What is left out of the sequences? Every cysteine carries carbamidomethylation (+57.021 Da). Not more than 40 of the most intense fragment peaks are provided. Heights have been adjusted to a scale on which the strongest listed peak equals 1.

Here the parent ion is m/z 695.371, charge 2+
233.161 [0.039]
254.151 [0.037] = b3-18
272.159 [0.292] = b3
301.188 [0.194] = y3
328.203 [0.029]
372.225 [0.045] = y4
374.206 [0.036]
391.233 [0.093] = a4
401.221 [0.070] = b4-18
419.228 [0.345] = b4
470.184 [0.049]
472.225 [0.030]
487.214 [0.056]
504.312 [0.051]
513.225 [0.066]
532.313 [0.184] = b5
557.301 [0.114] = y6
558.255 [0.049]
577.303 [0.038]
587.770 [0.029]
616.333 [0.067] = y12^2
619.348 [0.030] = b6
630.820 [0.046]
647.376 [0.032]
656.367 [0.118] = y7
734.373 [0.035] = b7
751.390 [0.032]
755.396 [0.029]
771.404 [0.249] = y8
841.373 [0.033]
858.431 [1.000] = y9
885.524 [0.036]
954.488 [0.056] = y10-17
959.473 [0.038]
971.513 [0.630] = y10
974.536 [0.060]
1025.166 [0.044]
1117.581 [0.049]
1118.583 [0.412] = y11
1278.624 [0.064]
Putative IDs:
1. SAIFISDVANAPGK (0.99)
Modified residues: none | Molecular formula: C62H100N16O20 | Explained intensity: 81% | Species: Flavobacterium johnsoniae | Termini: one end was not made by the enzyme

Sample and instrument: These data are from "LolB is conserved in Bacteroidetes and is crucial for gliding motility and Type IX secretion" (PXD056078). The sample comes from Flavobacterium johnsoniae. Proteins were subjected to digestion with trypsin. Mass spectrometer used: timsTOF Pro.